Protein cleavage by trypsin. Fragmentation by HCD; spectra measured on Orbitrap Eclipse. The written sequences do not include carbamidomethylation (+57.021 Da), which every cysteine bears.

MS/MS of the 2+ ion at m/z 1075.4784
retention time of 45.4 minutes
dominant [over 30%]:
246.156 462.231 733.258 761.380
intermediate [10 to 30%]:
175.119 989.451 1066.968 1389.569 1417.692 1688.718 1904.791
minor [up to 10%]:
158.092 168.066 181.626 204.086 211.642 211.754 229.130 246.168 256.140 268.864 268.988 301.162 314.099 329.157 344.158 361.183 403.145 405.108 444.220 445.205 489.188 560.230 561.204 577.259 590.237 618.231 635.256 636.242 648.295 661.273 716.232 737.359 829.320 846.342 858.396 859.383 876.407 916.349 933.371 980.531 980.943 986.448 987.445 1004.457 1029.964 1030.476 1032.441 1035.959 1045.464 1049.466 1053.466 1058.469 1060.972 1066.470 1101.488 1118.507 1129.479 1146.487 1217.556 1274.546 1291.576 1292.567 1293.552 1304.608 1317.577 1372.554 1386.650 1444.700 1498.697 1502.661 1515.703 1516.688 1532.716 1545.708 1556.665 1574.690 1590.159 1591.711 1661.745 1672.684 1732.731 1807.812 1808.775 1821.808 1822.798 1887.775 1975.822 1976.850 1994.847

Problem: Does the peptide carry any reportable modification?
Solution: No modification to report.

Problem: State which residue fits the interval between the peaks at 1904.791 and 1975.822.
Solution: The gap amounts to 71.031; the matching residue is alanine (A) at residue mass 71.037.

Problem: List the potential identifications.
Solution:
* GDRCEDLSVNQDLADTDAR (prob. 0.99)

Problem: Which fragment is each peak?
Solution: y1-NH3 at 158.092, y1 at 175.119, y2-NH3 at 229.130, y2 at 246.156, a3 at 301.162, b3 at 329.157, y3-NH3 at 344.158, y3 at 361.183, int(ADTD) at 403.145, int(CED) at 405.108, y4-H2O at 444.220, y4-NH3 at 445.205, y4 at 462.231, b4 at 489.188, y5-NH3 at 560.230, y5 at 577.259, a5 at 590.237, b5 at 618.231, y6 at 648.295, b6-NH3 at 716.232, b6 at 733.258, y7 at 761.380, b7-NH3 at 829.320, b7 at 846.342, y8-H2O at 858.396, y8-NH3 at 859.383, y8 at 876.407, b8-NH3 at 916.349, b8 at 933.371, y17-NH3++ at 980.943, y9-H2O at 986.448, y9-NH3 at 987.445, y17++ at 989.451, y9 at 1004.457, b9 at 1032.441, p-H2O++ at 1066.470, p-NH3++ at 1066.968, y10-NH3 at 1101.488, y10 at 1118.507, b10 at 1146.487, b11 at 1274.546, y12 at 1304.608, b12-NH3 at 1372.554, b12 at 1389.569, y13 at 1417.692, b13 at 1502.661, y14-NH3 at 1515.703, y14 at 1532.716, b14-NH3 at 1556.665, b15 at 1688.718, y16 at 1821.808, b17-NH3 at 1887.775, b17 at 1904.791, b18 at 1975.822

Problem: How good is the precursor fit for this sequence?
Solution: From the calculated m/z, 1075.4744, an error of +3.7 ppm follows.